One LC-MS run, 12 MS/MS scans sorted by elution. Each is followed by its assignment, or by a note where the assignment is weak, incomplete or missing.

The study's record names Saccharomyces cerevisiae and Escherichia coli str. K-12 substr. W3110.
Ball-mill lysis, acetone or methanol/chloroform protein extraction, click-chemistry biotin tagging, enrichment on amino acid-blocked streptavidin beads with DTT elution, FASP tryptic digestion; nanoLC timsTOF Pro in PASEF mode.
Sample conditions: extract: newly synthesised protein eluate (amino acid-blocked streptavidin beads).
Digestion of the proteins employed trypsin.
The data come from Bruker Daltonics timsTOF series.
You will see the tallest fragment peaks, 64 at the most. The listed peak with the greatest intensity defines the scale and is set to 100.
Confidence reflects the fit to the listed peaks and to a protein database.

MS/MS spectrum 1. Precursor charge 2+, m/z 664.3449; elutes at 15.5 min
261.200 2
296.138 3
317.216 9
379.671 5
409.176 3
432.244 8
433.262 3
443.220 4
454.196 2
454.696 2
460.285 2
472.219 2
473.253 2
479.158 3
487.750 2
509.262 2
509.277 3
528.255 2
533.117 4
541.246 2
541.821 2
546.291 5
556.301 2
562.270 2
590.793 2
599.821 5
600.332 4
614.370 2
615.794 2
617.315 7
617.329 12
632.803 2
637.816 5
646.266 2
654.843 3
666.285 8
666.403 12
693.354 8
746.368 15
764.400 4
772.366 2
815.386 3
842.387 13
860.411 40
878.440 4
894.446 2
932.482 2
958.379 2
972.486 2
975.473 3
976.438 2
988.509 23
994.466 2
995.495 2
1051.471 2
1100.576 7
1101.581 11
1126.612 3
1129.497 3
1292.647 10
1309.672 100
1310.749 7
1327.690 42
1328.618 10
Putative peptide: EPIKNEANN[Deamidated]GLK - 98%
Mods: deamidation on N9 | Calculated monoisotopic mass: 1326.6779 Da | Protein match: Peptidyl-prolyl cis-trans isomerase B (ppiB, P23869) | Residues: 66-77 | Neutral mass: 1326.675 Da
Explained peaks:
261.200 2 none
296.138 3 none
317.216 9 y3
379.671 5 none
409.176 3 none
432.244 8 y4
433.262 3 none
443.220 4 none
454.196 2 none
454.696 2 none
460.285 2 none
472.219 2 none
473.253 2 none
479.158 3 none
487.750 2 none
509.262 2 none
509.277 3 none
528.255 2 none
533.117 4 none
541.246 2 none
541.821 2 none
546.291 5 y5
556.301 2 none
562.270 2 none
590.793 2 none
599.821 5 y11²⁺
600.332 4 none
614.370 2 none
615.794 2 none
617.315 7 none
617.329 12 y6
632.803 2 none
637.816 5 none
646.266 2 none
654.843 3 none
666.285 8 none
666.403 12 none
693.354 8 b6-H2O
746.368 15 y7
764.400 4 b7-H2O
772.366 2 none
815.386 3 none
842.387 13 y8-H2O
860.411 40 y8
878.440 4 b8-H2O
894.446 2 none
932.482 2 none
958.379 2 none
972.486 2 none
975.473 3 none
976.438 2 none
988.509 23 y9
994.466 2 b9-NH3
995.495 2 none
1051.471 2 b10-NH3
1100.576 7 none
1101.581 11 y10
1126.612 3 none
1129.497 3 none
1292.647 10 none
1309.672 100 none
1310.749 7 none
1327.690 42 precursor
1328.618 10 none

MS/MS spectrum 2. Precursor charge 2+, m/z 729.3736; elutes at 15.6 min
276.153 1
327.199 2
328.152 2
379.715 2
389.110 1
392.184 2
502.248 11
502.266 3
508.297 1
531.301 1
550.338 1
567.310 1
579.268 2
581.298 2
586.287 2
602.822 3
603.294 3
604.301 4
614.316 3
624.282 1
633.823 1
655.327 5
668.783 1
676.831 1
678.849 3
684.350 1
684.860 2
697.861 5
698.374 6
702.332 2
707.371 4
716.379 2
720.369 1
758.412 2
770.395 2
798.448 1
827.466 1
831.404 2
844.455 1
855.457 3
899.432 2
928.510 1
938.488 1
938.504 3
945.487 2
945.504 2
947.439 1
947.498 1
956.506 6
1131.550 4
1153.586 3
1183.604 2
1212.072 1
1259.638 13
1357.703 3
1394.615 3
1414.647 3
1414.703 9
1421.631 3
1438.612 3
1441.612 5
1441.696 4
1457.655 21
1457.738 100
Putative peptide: TPKGETQLTPEEK - 99%
Mods: none | Calculated monoisotopic mass: 1456.7409 Da | Protein match: DNA-directed RNA polymerase subunit beta (rpoB, P0A8V4) | Residues: 888-900 | Neutral mass: 1456.733 Da
Explained peaks:
276.153 1 y2
327.199 2 b3
328.152 2 none
379.715 2 none
389.110 1 none
392.184 2 none
502.248 11 y4
502.266 3 none
508.297 1 none
531.301 1 none
550.338 1 none
567.310 1 none
579.268 2 none
581.298 2 none
586.287 2 none
602.822 3 none
603.294 3 y5
604.301 4 none
614.316 3 b6
624.282 1 none
633.823 1 none
655.327 5 none
668.783 1 none
676.831 1 none
678.849 3 y12²⁺
684.350 1 none
684.860 2 none
697.861 5 none
698.374 6 y6-H2O
702.332 2 none
707.371 4 none
716.379 2 y6
720.369 1 precursor-H2O²⁺
758.412 2 none
770.395 2 none
798.448 1 none
827.466 1 none
831.404 2 none
844.455 1 none
855.457 3 b8
899.432 2 none
928.510 1 a9
938.488 1 b9-H2O
938.504 3 none
945.487 2 y8
945.504 2 none
947.439 1 none
947.498 1 none
956.506 6 b9
1131.550 4 y10
1153.586 3 none
1183.604 2 none
1212.072 1 none
1259.638 13 y11
1357.703 3 none
1394.615 3 none
1414.647 3 none
1414.703 9 none
1421.631 3 none
1438.612 3 none
1441.612 5 none
1441.696 4 none
1457.655 21 none
1457.738 100 precursor

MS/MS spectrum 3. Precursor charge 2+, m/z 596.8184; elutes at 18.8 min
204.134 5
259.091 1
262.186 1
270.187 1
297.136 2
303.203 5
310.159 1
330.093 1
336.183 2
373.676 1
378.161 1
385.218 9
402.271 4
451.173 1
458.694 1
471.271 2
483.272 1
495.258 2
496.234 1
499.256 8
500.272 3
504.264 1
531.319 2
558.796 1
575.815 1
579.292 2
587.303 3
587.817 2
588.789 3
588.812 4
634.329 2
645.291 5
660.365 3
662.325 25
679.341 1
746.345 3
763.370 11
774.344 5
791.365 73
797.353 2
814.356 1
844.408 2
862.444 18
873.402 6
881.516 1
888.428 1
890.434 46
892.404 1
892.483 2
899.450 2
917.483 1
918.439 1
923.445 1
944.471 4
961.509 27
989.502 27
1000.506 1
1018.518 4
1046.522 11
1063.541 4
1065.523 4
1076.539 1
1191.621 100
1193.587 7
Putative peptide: RIDNYEVVGK - 99%
Mods: none | Calculated monoisotopic mass: 1191.6248 Da | Protein match: Aspartate carbamoyltransferase regulatory chain (pyrI, P0A7F5) | Residues: 85-94 | Neutral mass: 1191.622 Da
Explained peaks:
204.134 5 y2
259.091 1 none
262.186 1 none
270.187 1 none
297.136 2 none
303.203 5 y3
310.159 1 none
330.093 1 none
336.183 2 none
373.676 1 none
378.161 1 none
385.218 9 b3
402.271 4 y4
451.173 1 none
458.694 1 none
471.271 2 none
483.272 1 none
495.258 2 b8²⁺
496.234 1 none
499.256 8 b4
500.272 3 none
504.264 1 none
531.319 2 y5
558.796 1 none
575.815 1 none
579.292 2 none
587.303 3 none
587.817 2 precursor-H2O²⁺
588.789 3 none
588.812 4 none
634.329 2 a5
645.291 5 b5-NH3
660.365 3 none
662.325 25 b5
679.341 1 none
746.345 3 none
763.370 11 a6
774.344 5 b6-NH3
791.365 73 b6
797.353 2 none
814.356 1 none
844.408 2 none
862.444 18 a7
873.402 6 b7-NH3
881.516 1 none
888.428 1 none
890.434 46 b7
892.404 1 none
892.483 2 none
899.450 2 none
917.483 1 none
918.439 1 none
923.445 1 y8
944.471 4 none
961.509 27 a8
989.502 27 b8
1000.506 1 none
1018.518 4 y9-H2O
1046.522 11 b9
1063.541 4 none
1065.523 4 none
1076.539 1 none
1191.621 100 none
1193.587 7 none

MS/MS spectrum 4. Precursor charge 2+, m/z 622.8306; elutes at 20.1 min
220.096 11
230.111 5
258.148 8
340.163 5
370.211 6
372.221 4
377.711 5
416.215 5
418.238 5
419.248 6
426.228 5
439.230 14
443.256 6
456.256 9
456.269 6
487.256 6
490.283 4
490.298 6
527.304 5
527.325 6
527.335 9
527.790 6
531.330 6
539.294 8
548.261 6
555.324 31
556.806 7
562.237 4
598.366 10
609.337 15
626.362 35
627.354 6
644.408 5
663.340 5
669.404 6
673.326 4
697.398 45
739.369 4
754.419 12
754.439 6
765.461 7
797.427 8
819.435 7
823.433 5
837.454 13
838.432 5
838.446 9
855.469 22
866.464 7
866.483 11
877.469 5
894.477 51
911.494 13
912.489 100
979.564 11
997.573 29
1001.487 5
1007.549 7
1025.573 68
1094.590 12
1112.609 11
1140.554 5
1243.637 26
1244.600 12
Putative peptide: KGGVNVAAGTGISN - 99%
Mods: none | Calculated monoisotopic mass: 1243.6521 Da | Protein match: Pyruvate dehydrogenase E1 component (aceE, P0AFG9) | Residues: 46-59 | Neutral mass: 1243.647 Da
Explained peaks:
220.096 11 none
230.111 5 none
258.148 8 none
340.163 5 none
370.211 6 none
372.221 4 none
377.711 5 b9²⁺
416.215 5 none
418.238 5 none
419.248 6 none
426.228 5 none
439.230 14 b5-NH3
443.256 6 none
456.256 9 b5
456.269 6 none
487.256 6 none
490.283 4 none
490.298 6 none
527.304 5 none
527.325 6 none
527.335 9 none
527.790 6 none
531.330 6 none
539.294 8 none
548.261 6 y6
555.324 31 b6
556.806 7 b13²⁺
562.237 4 none
598.366 10 a7
609.337 15 b7-NH3
626.362 35 b7
627.354 6 none
644.408 5 none
663.340 5 none
669.404 6 a8
673.326 4 none
697.398 45 b8
739.369 4 none
754.419 12 b9
754.439 6 none
765.461 7 none
797.427 8 none
819.435 7 none
823.433 5 none
837.454 13 b10-H2O
838.432 5 none
838.446 9 b10-NH3
855.469 22 b10
866.464 7 none
866.483 11 none
877.469 5 none
894.477 51 b11-H2O
911.494 13 none
912.489 100 b11
979.564 11 none
997.573 29 a12
1001.487 5 none
1007.549 7 none
1025.573 68 b12
1094.590 12 b13-H2O
1112.609 11 b13
1140.554 5 none
1243.637 26 none
1244.600 12 none

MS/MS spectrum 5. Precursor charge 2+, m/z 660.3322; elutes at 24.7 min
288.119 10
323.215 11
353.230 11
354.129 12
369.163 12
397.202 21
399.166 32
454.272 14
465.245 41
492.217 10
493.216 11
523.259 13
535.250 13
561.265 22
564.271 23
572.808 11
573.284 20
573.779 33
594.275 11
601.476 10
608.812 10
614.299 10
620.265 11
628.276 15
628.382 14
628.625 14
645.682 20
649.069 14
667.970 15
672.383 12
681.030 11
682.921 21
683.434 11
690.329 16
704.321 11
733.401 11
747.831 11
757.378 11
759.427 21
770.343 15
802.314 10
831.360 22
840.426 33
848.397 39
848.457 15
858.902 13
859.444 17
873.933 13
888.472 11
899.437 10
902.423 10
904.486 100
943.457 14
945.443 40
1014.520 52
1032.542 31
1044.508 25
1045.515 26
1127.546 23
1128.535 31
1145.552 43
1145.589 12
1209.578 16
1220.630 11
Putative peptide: TGEQFERPVTVG - 99%
Mods: none | Calculated monoisotopic mass: 1318.6517 Da | Protein match: DNA-directed RNA polymerase subunit beta (rpoB, P0A8V4) | Residues: 1217-1228 | Neutral mass: 1318.650 Da
Explained peaks:
288.119 10 b3
323.215 11 none
353.230 11 int RPV
354.129 12 none
369.163 12 none
397.202 21 none
399.166 32 none
454.272 14 y5-H2O
465.245 41 none
492.217 10 none
493.216 11 none
523.259 13 none
535.250 13 none
561.265 22 none
564.271 23 b10-H2O²⁺
572.808 11 none
573.284 20 b10²⁺
573.779 33 none
594.275 11 none
601.476 10 none
608.812 10 none
614.299 10 b11-NH3²⁺
620.265 11 none
628.276 15 none
628.382 14 y6
628.625 14 none
645.682 20 none
649.069 14 none
667.970 15 none
672.383 12 none
681.030 11 none
682.921 21 none
683.434 11 none
690.329 16 none
704.321 11 none
733.401 11 none
747.831 11 none
757.378 11 none
759.427 21 none
770.343 15 none
802.314 10 none
831.360 22 b7-NH3
840.426 33 none
848.397 39 b7
848.457 15 none
858.902 13 none
859.444 17 none
873.933 13 none
888.472 11 none
899.437 10 none
902.423 10 none
904.486 100 y8
943.457 14 none
945.443 40 b8
1014.520 52 y9-H2O
1032.542 31 y9
1044.508 25 b9
1045.515 26 b9 iso1
1127.546 23 b10-H2O
1128.535 31 b10-NH3
1145.552 43 b10
1145.589 12 none
1209.578 16 none
1220.630 11 none

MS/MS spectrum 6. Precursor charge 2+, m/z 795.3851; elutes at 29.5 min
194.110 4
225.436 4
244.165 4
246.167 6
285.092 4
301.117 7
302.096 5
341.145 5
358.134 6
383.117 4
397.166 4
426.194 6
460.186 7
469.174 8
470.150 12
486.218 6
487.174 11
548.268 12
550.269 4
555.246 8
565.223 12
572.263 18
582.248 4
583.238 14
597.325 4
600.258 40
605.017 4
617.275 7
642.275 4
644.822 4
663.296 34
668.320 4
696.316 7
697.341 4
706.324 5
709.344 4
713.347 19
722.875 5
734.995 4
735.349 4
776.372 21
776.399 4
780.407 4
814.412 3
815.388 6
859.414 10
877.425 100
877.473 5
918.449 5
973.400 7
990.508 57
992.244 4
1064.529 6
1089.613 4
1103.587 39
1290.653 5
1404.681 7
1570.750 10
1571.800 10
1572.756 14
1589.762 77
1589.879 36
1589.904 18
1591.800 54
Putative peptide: NADGELITIDTADNK - 99%
Mods: none | Calculated monoisotopic mass: 1588.7580 Da | Protein match: Uncharacterized protein YncE (yncE, Q8X9X2) | Residues: 203-217 | Neutral mass: 1588.756 Da
Explained peaks:
194.110 4 none
225.436 4 none
244.165 4 none
246.167 6 none
285.092 4 none
301.117 7 b3
302.096 5 int DGE
341.145 5 none
358.134 6 b4
383.117 4 none
397.166 4 none
426.194 6 none
460.186 7 none
469.174 8 b5-H2O
470.150 12 b5-NH3
486.218 6 none
487.174 11 b5
548.268 12 y5
550.269 4 none
555.246 8 none
565.223 12 none
572.263 18 a6
582.248 4 b6-H2O
583.238 14 b6-NH3
597.325 4 none
600.258 40 b6
605.017 4 none
617.275 7 none
642.275 4 none
644.822 4 none
663.296 34 y6
668.320 4 none
696.316 7 b7-NH3
697.341 4 none
706.324 5 none
709.344 4 none
713.347 19 b7
722.875 5 none
734.995 4 none
735.349 4 none
776.372 21 y7
776.399 4 none
780.407 4 none
814.412 3 none
815.388 6 none
859.414 10 y8-H2O
877.425 100 y8
877.473 5 none
918.449 5 none
973.400 7 none
990.508 57 y9
992.244 4 none
1064.529 6 none
1089.613 4 none
1103.587 39 y10
1290.653 5 none
1404.681 7 y13
1570.750 10 none
1571.800 10 none
1572.756 14 none
1589.762 77 precursor
1589.879 36 none
1589.904 18 none
1591.800 54 none

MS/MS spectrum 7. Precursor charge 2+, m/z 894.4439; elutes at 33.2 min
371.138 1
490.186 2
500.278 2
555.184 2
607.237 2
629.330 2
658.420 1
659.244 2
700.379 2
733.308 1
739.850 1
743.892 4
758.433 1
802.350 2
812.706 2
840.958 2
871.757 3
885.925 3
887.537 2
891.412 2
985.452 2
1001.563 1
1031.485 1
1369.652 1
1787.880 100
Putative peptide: WDSTDALELKEVPER - 90%
Mods: none | Calculated monoisotopic mass: 1786.8737 Da | Protein match: Dihydrolipoyl dehydrogenase (lpdA, P0A9P2) | Residues: 163-177 | Neutral mass: 1786.873 Da
Explained peaks:
371.138 1 b3-H2O
490.186 2 b4
500.278 2 y4
555.184 2 none
607.237 2 none
629.330 2 y5
658.420 1 none
659.244 2 none
700.379 2 y12²⁺
733.308 1 none
739.850 1 none
743.892 4 y13²⁺
758.433 1 none
802.350 2 none
812.706 2 none
840.958 2 none
871.757 3 none
885.925 3 precursor-NH3²⁺
887.537 2 none
891.412 2 none
985.452 2 none
1001.563 1 none
1031.485 1 b9
1369.652 1 b12-H2O
1787.880 100 precursor

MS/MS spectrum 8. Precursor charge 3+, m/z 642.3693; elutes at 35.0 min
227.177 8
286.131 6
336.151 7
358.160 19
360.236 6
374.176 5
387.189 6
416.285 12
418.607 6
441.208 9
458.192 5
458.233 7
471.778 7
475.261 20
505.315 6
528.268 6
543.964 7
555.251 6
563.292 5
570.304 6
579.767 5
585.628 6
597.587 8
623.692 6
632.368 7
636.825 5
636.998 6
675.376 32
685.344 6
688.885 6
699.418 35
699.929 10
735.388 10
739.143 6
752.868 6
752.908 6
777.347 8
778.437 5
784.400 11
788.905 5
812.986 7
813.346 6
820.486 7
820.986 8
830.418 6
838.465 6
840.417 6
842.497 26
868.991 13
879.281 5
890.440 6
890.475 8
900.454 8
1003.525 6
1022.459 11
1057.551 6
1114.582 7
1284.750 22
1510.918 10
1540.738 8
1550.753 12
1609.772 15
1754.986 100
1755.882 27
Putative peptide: GIDEILEGKKPITDLGVK - 90%
Mods: none | Calculated monoisotopic mass: 1924.0881 Da | Protein match: Periplasmic oligopeptide-binding protein OppA (oppA, P23843) | Residues: 146-163 | Neutral mass: 1924.086 Da
Explained peaks:
227.177 8 none
286.131 6 none
336.151 7 none
358.160 19 int IDE
360.236 6 none
374.176 5 none
387.189 6 int TDLG
416.285 12 y4
418.607 6 none
441.208 9 none
458.192 5 none
458.233 7 none
471.778 7 none
475.261 20 none
505.315 6 none
528.268 6 b5
543.964 7 none
555.251 6 none
563.292 5 none
570.304 6 none
579.767 5 none
585.628 6 none
597.587 8 none
623.692 6 none
632.368 7 none
636.825 5 none
636.998 6 none
675.376 32 none
685.344 6 none
688.885 6 b13-H2O²⁺
699.418 35 y13²⁺
699.929 10 none
735.388 10 none
739.143 6 none
752.868 6 none
752.908 6 none
777.347 8 none
778.437 5 none
784.400 11 none
788.905 5 none
812.986 7 none
813.346 6 none
820.486 7 y15²⁺
820.986 8 y15²⁺ iso1
830.418 6 none
838.465 6 none
840.417 6 none
842.497 26 y8
868.991 13 y16-H2O²⁺
879.281 5 none
890.440 6 none
890.475 8 none
900.454 8 none
1003.525 6 none
1022.459 11 none
1057.551 6 none
1114.582 7 none
1284.750 22 y12
1510.918 10 y14
1540.738 8 none
1550.753 12 none
1609.772 15 none
1754.986 100 y16
1755.882 27 none

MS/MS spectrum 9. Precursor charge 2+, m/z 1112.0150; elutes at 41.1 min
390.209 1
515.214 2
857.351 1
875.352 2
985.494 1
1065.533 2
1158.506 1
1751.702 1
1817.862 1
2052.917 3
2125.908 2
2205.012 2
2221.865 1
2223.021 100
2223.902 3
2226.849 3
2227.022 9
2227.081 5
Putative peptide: GIGGDDSWSPSVSAEFQLSAGR - 60%
Neutral mass: 2222.015 Da
Explained peaks:
390.209 1 y4
515.214 2 b6
857.351 1 none
875.352 2 b9
985.494 1 none
1065.533 2 y10
1158.506 1 b12
1751.702 1 none
1817.862 1 none
2052.917 3 y20
2125.908 2 none
2205.012 2 none
2221.865 1 none
2223.021 100 precursor
2223.902 3 none
2226.849 3 none
2227.022 9 none
2227.081 5 none

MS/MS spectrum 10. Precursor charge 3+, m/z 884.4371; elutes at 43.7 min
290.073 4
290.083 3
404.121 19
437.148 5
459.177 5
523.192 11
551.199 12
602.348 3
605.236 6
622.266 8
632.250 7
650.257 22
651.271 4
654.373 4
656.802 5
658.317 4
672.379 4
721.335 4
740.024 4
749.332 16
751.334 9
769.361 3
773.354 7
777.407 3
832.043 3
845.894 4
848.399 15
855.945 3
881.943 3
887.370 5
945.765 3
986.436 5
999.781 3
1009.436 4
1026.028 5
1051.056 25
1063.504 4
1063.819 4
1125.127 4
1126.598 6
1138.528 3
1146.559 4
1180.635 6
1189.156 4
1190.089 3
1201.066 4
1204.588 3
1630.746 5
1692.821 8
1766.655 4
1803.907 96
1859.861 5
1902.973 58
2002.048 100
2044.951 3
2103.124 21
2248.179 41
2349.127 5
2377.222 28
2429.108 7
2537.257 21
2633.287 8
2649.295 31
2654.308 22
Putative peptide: GGC[Carbamidomethyl]EFVVVPEVEFSREDLVNEIK - 90%
Mods: carbamidomethylation on C3 | Calculated monoisotopic mass: 2650.2949 Da | Protein match: ATP-dependent 6-phosphofructokinase isozyme 1 (pfkA, P0A797) | Residues: 185-207 | Neutral mass: 2650.289 Da
Explained peaks:
290.073 4 none
290.083 3 none
404.121 19 b4
437.148 5 int C[Carbamidomethyl]EF
459.177 5 none
523.192 11 none
551.199 12 none
602.348 3 y5
605.236 6 none
622.266 8 a6
632.250 7 b6-H2O
650.257 22 b6
651.271 4 none
654.373 4 none
656.802 5 none
658.317 4 none
672.379 4 none
721.335 4 a7
740.024 4 none
749.332 16 b7
751.334 9 none
769.361 3 none
773.354 7 none
777.407 3 none
832.043 3 none
845.894 4 none
848.399 15 b8
855.945 3 none
881.943 3 none
887.370 5 none
945.765 3 none
986.436 5 none
999.781 3 none
1009.436 4 none
1026.028 5 none
1051.056 25 y18²⁺
1063.504 4 none
1063.819 4 none
1125.127 4 none
1126.598 6 none
1138.528 3 none
1146.559 4 none
1180.635 6 none
1189.156 4 none
1190.089 3 none
1201.066 4 none
1204.588 3 none
1630.746 5 none
1692.821 8 b15
1766.655 4 none
1803.907 96 y15
1859.861 5 none
1902.973 58 y16
2002.048 100 y17
2044.951 3 none
2103.124 21 none
2248.179 41 y19
2349.127 5 none
2377.222 28 y20
2429.108 7 none
2537.257 21 y21
2633.287 8 none
2649.295 31 none
2654.308 22 none

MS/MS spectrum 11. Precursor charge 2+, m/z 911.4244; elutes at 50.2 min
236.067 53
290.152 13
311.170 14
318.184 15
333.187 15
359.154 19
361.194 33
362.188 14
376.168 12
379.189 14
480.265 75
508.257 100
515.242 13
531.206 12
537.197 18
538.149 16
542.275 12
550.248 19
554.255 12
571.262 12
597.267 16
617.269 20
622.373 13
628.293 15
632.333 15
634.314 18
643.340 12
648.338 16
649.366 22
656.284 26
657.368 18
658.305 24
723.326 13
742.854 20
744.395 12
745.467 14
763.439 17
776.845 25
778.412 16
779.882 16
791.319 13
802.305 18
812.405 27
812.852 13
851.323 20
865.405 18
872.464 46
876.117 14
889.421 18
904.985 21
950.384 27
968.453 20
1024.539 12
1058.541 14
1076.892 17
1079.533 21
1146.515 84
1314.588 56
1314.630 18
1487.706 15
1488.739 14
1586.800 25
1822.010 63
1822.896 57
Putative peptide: AAFAFPAPVANVESDVGC[Carbamidomethyl] - 80%
Neutral mass: 1820.834 Da
Explained peaks:
236.067 53 y2
290.152 13 b3
311.170 14 none
318.184 15 none
333.187 15 none
359.154 19 int SDVG
361.194 33 b4
362.188 14 none
376.168 12 none
379.189 14 none
480.265 75 none
508.257 100 b5
515.242 13 none
531.206 12 none
537.197 18 y5
538.149 16 none
542.275 12 none
550.248 19 none
554.255 12 none
571.262 12 none
597.267 16 none
617.269 20 none
622.373 13 none
628.293 15 none
632.333 15 none
634.314 18 none
643.340 12 none
648.338 16 none
649.366 22 none
656.284 26 none
657.368 18 none
658.305 24 none
723.326 13 none
742.854 20 none
744.395 12 none
745.467 14 none
763.439 17 none
776.845 25 none
778.412 16 none
779.882 16 none
791.319 13 none
802.305 18 none
812.405 27 none
812.852 13 none
851.323 20 none
865.405 18 none
872.464 46 b9
876.117 14 none
889.421 18 none
904.985 21 none
950.384 27 y9
968.453 20 none
1024.539 12 none
1058.541 14 none
1076.892 17 none
1079.533 21 none
1146.515 84 y11
1314.588 56 y13
1314.630 18 none
1487.706 15 b15
1488.739 14 none
1586.800 25 b16
1822.010 63 none
1822.896 57 none

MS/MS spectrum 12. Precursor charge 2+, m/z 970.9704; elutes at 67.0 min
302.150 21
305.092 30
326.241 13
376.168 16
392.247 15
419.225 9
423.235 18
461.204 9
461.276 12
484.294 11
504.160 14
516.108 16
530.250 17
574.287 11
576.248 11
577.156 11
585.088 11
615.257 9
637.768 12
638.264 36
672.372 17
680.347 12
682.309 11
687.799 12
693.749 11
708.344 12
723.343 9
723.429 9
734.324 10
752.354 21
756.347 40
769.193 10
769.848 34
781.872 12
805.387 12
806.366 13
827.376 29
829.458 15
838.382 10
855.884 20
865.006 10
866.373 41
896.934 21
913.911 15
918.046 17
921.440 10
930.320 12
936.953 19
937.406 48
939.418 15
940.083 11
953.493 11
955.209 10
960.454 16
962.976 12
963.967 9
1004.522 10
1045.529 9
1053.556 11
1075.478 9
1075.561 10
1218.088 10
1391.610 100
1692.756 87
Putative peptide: SC[Carbamidomethyl]GVSFLDAPEEVFATVL - 80%
Neutral mass: 1939.926 Da
Explained peaks:
302.150 21 none
305.092 30 b3
326.241 13 none
376.168 16 none
392.247 15 none
419.225 9 int VFAT
423.235 18 none
461.204 9 none
461.276 12 none
484.294 11 none
504.160 14 none
516.108 16 none
530.250 17 none
574.287 11 none
576.248 11 none
577.156 11 none
585.088 11 none
615.257 9 none
637.768 12 none
638.264 36 b6
672.372 17 none
680.347 12 none
682.309 11 none
687.799 12 none
693.749 11 none
708.344 12 none
723.343 9 none
723.429 9 none
734.324 10 none
752.354 21 none
756.347 40 none
769.193 10 none
769.848 34 none
781.872 12 none
805.387 12 none
806.366 13 none
827.376 29 none
829.458 15 none
838.382 10 none
855.884 20 none
865.006 10 none
866.373 41 b8
896.934 21 none
913.911 15 none
918.046 17 none
921.440 10 none
930.320 12 none
936.953 19 none
937.406 48 b9
939.418 15 none
940.083 11 none
953.493 11 none
955.209 10 none
960.454 16 none
962.976 12 none
963.967 9 none
1004.522 10 y9
1045.529 9 none
1053.556 11 none
1075.478 9 none
1075.561 10 y10
1218.088 10 none
1391.610 100 b13
1692.756 87 b16-H2O